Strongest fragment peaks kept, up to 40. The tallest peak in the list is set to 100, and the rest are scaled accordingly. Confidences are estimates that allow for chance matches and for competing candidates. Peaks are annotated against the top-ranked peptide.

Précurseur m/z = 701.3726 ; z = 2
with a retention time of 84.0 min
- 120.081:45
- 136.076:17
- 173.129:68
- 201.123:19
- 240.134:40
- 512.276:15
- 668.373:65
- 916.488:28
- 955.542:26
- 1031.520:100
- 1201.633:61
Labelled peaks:
668.373  y6
916.488  y8 +FT
1031.520  y9 +D
201.123  b2 +VT
240.134  b3-H2O
173.129  a2
120.081  immonium F
Peptide: VTGIDFTPEIGPR
Estimated confidence: 90%
PTMs: none
Mass error: +0.5 ppm
Intensity explained: 75%
Cleavages seen: 4 of 12
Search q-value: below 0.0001

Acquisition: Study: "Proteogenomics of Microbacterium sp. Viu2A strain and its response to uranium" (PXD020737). The sample derives from Microbacterium sp. Sample conditions: strain: Viu2A. Proteins were digested with trypsin. For these measurements the instrument was Q Exactive HF.